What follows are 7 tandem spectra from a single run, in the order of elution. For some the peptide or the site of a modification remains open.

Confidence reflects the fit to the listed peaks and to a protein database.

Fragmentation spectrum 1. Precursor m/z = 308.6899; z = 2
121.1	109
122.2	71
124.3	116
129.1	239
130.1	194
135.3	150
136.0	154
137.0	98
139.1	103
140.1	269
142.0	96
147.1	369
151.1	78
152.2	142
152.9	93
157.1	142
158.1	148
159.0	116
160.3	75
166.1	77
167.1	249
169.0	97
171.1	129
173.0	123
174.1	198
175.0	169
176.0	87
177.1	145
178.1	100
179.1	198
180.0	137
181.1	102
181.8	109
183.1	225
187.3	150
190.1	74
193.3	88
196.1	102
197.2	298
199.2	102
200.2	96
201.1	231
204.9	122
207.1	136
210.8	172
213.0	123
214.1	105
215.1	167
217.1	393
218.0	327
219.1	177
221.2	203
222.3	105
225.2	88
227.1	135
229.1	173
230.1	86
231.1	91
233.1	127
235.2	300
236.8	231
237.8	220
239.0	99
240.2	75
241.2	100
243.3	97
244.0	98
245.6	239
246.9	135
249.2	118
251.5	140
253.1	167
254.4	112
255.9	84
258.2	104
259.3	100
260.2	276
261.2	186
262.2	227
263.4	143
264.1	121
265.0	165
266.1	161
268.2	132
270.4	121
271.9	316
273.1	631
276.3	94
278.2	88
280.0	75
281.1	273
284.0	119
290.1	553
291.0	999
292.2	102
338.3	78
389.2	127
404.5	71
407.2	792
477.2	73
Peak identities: y2 +GA 147.1 | y3 +I 260.2
Proposed sequence: SVGIIGA - 0.75

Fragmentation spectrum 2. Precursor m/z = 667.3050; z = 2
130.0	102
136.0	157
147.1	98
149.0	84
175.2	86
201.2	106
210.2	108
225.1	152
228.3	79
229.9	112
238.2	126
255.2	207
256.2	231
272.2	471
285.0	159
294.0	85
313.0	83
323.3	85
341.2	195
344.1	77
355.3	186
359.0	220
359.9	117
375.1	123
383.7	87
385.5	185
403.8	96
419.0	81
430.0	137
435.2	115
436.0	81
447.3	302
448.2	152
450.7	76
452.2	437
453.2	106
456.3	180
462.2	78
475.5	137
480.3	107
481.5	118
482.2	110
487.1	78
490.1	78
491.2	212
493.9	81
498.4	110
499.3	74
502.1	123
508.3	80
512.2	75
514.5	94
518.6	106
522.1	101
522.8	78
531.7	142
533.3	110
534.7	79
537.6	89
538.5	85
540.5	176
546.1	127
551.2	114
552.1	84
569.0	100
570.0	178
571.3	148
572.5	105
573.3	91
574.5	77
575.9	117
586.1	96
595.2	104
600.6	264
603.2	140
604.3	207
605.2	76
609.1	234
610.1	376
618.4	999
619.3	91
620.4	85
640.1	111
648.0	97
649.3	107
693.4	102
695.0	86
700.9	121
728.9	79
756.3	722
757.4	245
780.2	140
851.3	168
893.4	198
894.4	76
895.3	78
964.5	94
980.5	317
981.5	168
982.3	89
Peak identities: y1 +R 175.2 | y2 +P 272.2 | y4 +AI 456.3 | y7 +GNE 756.3 | y8 +H 893.4 | y8^2+ 447.3 | y9 +S 980.5 | y10^2+ +V 540.5 | b3-H3PO4 256.2 | b5-H3PO4 480.3 | b9-H3PO4 851.3 | b10-H3PO4 964.5 | b2 or y2-NH3 255.2 | precursor-H3PO4^2+ 618.4 | y7 13C 757.4 | y8 13C 894.4 | y9 13C 981.5
Proposed sequence: SS(+79.97)VSHGNEAIPR - 0.60; or S(+79.97)SVSHGNEAIPR - 0.35
The doubt is over which residue is modified.
Organism: Saccharomyces cerevisiae

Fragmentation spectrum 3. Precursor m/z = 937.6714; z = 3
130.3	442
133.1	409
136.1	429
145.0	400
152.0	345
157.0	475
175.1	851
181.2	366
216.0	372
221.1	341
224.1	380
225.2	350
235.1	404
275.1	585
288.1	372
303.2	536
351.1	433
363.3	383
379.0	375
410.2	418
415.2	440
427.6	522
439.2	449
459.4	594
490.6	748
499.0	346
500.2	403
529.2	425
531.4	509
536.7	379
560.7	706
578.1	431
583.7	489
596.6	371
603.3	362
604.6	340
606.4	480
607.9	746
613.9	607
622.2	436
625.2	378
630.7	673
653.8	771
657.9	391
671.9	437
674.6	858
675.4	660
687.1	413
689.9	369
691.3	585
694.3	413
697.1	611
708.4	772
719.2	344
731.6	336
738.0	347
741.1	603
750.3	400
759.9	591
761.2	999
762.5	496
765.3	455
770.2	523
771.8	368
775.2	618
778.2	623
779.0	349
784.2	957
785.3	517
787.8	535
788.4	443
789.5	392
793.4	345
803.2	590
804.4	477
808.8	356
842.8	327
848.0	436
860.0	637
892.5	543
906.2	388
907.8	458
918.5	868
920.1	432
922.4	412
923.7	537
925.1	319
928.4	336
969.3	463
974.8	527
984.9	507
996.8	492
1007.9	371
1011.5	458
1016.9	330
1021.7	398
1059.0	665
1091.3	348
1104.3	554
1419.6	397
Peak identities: y1 +R 175.1 | y2 +Q 303.2 | y4 +GV 459.4 | y6 +NT 674.6 | y8 +DE 918.5 | b2 +M(+15.99)S 235.1 | b9 1104.3 | b12^2+ +NEN 731.6
Proposed sequence: M(+15.99)SAC(+57.02)NS(+79.97)NENNENDDSDDENTGVQR - 0.40; or M(+15.99)S(+79.97)AC(+57.02)NSNENNENDDSDDENTGVQR - 0.25; or M(+15.99)SAC(+57.02)NSNENNENDDS(+79.97)DDENTGVQR - 0.20
The doubt is over which residue is modified.
Organism: Saccharomyces cerevisiae

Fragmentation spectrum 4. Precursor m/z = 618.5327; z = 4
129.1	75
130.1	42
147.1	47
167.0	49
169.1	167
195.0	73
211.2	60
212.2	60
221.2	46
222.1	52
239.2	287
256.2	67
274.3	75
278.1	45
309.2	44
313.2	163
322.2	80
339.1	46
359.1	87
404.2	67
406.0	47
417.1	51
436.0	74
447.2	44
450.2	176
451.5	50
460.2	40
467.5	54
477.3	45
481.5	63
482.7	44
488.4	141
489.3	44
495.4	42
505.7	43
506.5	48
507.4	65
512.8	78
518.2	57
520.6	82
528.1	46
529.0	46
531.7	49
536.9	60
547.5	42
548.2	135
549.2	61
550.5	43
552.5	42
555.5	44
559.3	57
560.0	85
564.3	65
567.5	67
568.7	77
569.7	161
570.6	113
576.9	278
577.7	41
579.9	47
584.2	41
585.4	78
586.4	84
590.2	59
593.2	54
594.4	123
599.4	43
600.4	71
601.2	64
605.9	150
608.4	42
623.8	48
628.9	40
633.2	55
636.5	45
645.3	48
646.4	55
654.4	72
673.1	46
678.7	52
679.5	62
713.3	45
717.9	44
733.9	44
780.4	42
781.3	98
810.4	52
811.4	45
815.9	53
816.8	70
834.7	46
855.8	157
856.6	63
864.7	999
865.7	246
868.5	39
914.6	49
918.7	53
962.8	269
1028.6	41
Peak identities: y4 488.4 | y5^2+ +H 313.2 | y7 +GQ 810.4 | y10^2+ +RED 605.9 | y15^2+ 864.7 | y15^3+ 576.9 | y17^2+ +PV 962.8 | b2 +TH 239.2 | b4 +T(+79.97)Q 548.2 | b5 +P 645.3 | b3-H3PO4 322.2 | b4-H3PO4 450.2 | b6-H3PO4 646.4 | precursor-H3PO4^4+ 594.4 | y4 13C 489.3 | b4 13C 549.2
Proposed sequence: THT(+79.97)QPVPASFDREDGQHAQNR - 0.95
Precursor error: +9.8 ppm
Organism: Saccharomyces cerevisiae

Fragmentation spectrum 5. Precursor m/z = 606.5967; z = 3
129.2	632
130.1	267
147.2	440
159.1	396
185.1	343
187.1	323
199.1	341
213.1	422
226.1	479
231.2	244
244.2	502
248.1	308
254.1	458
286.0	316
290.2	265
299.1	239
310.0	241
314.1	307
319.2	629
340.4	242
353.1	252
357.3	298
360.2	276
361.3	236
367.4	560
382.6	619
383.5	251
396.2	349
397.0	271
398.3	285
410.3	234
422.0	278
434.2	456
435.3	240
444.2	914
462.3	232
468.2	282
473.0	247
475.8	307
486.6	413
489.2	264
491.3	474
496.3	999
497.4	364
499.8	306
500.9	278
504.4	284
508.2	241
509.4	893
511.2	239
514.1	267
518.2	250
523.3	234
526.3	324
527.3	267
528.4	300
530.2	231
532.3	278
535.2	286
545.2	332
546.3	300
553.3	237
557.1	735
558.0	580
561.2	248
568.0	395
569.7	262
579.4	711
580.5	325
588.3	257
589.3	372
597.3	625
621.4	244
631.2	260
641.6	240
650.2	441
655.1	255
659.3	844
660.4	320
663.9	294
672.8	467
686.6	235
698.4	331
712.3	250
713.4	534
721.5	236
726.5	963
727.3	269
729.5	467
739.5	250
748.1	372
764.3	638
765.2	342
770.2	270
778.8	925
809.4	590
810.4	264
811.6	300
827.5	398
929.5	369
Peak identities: y1 +K 147.2 | y3 +GD 319.2 | y4 +D 434.2 | y6 +S(+79.97)F 748.1 | b2 +RP 254.1 | b3 +L 367.4 | b5 +ET 597.3 | b7 +ET 827.5 | b13^2+ 778.8 | a2 226.1 | a1 or y1-H2O 129.2 | b4 or y8^2+ 496.3 | y12^2+ or b6 726.5
Proposed sequence: RPLETETENS(+79.97)FDGDK - 0.99
Precursor error: +9.1 ppm
Organism: Saccharomyces cerevisiae

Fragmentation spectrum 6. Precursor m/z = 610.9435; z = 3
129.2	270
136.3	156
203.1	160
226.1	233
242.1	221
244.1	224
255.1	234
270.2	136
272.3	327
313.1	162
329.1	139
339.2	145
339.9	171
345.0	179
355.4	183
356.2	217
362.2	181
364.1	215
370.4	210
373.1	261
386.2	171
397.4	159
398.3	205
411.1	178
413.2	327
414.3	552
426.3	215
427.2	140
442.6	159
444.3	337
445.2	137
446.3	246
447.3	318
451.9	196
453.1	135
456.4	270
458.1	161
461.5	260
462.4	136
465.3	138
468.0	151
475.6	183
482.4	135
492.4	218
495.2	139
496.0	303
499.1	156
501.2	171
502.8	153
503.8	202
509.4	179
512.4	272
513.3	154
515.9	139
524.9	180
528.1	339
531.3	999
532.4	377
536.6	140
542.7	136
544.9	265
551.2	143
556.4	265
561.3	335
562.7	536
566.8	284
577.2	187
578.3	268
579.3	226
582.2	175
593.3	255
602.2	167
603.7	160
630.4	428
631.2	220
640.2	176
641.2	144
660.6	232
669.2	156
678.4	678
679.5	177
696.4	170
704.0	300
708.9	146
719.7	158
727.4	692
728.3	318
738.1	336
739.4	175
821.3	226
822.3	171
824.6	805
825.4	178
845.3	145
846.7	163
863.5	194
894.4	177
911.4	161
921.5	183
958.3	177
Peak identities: y2 +PR 272.3 | y3 +T 373.1 | y4 +A 444.3 | y5 +S 531.3 | y6 +F 678.4 | y8 +NA 863.5 | y12^2+ 660.6 | b2 +RS 244.1 | b6 738.1 | b10^2+ 577.2 | b4-H3PO4 414.3 | b6-H3PO4 640.2 | a1 129.2 | y4 13C 445.2 | y5 13C 532.4 | y6 13C 679.5
Proposed sequence: RSST(+79.97)PETENAFSATPR - 0.45; or RSS(+79.97)TPETENAFSATPR - 0.35; or RS(+79.97)STPETENAFSATPR - 0.20
The doubt is over which residue is modified.
Organism: Saccharomyces cerevisiae

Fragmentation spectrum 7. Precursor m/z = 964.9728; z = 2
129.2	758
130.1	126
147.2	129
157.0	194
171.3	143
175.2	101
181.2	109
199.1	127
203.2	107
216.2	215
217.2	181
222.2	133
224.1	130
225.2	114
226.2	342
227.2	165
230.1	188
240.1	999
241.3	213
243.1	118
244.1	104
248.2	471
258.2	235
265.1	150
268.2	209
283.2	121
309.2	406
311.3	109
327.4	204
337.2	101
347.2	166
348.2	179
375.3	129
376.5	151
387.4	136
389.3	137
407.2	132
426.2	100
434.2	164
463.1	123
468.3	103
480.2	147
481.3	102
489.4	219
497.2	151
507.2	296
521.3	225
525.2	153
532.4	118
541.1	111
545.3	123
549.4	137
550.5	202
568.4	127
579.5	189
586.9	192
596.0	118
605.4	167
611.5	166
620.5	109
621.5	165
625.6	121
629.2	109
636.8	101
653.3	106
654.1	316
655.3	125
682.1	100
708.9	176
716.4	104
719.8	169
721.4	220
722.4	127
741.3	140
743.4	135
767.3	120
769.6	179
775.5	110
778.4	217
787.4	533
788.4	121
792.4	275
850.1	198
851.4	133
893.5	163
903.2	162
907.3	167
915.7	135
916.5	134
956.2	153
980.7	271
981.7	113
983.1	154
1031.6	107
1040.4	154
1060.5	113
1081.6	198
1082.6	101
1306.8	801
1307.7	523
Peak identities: y1 +K 147.2 | y2 +T 248.2 | y3 +V 347.2 | y4 +S 434.2 | y5 +S 521.3 | y7 +SL 721.4 | y9 +TA 893.5 | y11 +TS 1081.6 | y13 +PQ 1306.8 | y13^2+ 654.1 | b2 +EK 258.2 | y1-H2O 129.2 | y8-NH3 775.5 | y16-H3PO4^2+ 787.4 | b2-H2O 240.1 | b3-H2O 407.2 | b8-H3PO4 851.4 | a2 or y2-H2O 230.1 | precursor-H2O^2+ 956.2 | y7 13C 722.4 | y11 13C 1082.6 | y13 13C 1307.7
Proposed sequence: EKS(+79.97)PTPQTSTASLSSVTK - 0.90; or EKSPT(+79.97)PQTSTASLSSVTK - 0.10
The doubt is over which residue is modified.
Precursor error: +8.8 ppm
Organism: Saccharomyces cerevisiae

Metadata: The sample comes from Saccharomyces cerevisiae. Enzymatic digestion was performed using trypsin. What were the spectra measured on? Orbitrap Fusion Lumos. MS2 resolution: low (0.5 m/z tolerance).